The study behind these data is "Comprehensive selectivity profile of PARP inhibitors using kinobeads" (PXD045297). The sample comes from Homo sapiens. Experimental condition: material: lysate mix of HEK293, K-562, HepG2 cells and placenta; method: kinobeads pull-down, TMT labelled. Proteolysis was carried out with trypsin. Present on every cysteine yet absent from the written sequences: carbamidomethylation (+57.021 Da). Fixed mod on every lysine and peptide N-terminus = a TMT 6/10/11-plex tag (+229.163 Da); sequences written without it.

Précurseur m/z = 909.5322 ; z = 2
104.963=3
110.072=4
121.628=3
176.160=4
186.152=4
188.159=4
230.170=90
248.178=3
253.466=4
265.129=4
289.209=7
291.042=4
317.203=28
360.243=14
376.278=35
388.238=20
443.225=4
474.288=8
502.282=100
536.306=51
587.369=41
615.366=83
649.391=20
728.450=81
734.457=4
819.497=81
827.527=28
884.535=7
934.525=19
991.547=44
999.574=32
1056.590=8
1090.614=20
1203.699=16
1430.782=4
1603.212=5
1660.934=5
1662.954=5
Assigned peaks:
- 502.28: b3
- 230.17: whole tag
- 615.37: b4
- 819.50: y5
- 728.45: b5
- 536.31: y2
- 991.55: y7
- 587.37: a4
- 376.28: y1
- 999.57: b8
- 317.20: b1
- 827.53: b6
- 1090.61: y8
- 388.24: b2
- 649.39: y3
- 934.53: y6
- 1203.70: y9
- 360.24: a2
- 1056.59: b9
- 474.29: a3
- 884.54: b7
- 289.21: a1
ID: SANILVGN[+0.9840]GLICK
Conf.: 99%
Monoisotopic mass: 1817.0487 Da | Mass error: +0.7 ppm | Bond coverage: 12 of 12